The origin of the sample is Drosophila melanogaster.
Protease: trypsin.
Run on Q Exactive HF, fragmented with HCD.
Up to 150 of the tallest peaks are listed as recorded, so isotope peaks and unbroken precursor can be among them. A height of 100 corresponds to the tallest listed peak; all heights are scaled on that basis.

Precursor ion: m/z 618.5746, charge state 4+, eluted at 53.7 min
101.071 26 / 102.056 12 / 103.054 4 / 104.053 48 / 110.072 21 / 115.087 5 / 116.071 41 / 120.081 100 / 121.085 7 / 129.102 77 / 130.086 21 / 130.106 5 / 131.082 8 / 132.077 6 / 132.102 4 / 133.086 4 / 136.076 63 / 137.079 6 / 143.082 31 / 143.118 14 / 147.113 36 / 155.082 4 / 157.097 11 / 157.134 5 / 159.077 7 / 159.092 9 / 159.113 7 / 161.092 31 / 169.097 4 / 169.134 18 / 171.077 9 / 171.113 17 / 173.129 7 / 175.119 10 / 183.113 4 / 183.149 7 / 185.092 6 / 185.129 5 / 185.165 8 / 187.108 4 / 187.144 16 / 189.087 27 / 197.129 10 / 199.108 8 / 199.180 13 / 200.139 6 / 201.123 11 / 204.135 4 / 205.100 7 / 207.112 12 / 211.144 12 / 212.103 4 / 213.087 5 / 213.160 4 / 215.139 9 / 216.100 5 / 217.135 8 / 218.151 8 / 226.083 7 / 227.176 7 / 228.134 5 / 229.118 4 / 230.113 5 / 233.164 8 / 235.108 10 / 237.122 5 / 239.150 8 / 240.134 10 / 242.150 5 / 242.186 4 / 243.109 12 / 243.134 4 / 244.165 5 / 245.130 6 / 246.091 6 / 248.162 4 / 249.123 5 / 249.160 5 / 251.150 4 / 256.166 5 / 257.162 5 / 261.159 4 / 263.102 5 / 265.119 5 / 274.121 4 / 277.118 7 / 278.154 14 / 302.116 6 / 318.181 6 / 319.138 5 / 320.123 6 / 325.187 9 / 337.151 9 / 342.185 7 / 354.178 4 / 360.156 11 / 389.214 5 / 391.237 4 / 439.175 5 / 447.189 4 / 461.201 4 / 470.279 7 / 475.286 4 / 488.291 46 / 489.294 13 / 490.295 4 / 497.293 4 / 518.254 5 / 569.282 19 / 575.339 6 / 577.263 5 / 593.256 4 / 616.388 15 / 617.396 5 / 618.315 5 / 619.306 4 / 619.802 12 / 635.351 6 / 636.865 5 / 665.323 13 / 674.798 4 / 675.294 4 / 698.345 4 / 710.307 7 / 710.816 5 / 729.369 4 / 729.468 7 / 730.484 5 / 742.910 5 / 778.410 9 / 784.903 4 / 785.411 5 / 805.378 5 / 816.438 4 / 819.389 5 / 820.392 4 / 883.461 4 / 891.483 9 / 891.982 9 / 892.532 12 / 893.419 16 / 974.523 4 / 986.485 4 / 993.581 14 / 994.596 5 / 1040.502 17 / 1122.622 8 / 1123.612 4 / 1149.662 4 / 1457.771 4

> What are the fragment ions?
y1 at 147.11, y2 at 278.15, y3 at 391.24, y4 at 488.29, y5 at 616.39, y6 at 729.47, y7 at 892.53, y8 at 993.58, y8 2+ at 497.29, y9 at 1122.62, y10 2+ at 635.35, y12 at 1457.77, y15 2+ at 891.48, b2 at 189.09, y1-H2O at 129.10, y1-NH3 at 130.09, y4-H2O at 470.28, y13-NH3 2+ at 784.90, b2-H2O at 171.08, b3-H2O at 302.12, b6-NH3 2+ at 337.15, a2 at 161.09, int(PVQ) at 325.19, int(PLM) at 342.19, imm. Q at 101.07, imm. E at 102.06, imm. M at 104.05, imm. F at 120.08, imm. Y at 136.08, imm. F 13C at 121.09, y1-H2O 13C at 130.11, imm. Y 13C at 137.08, y4 13C at 489.29, y4 13C2 at 490.30, y5 13C at 617.40, y13-NH3 2+ 13C at 785.41, y15 2+ 13C at 891.98

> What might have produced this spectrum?
STMNQKPVQTSFETYLKPLMK - high, 99%

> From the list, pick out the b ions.
b2.

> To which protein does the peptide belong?
Acyl-coenzyme A oxidase (Acox57D-d, Q9W2G8), residues 654 to 674.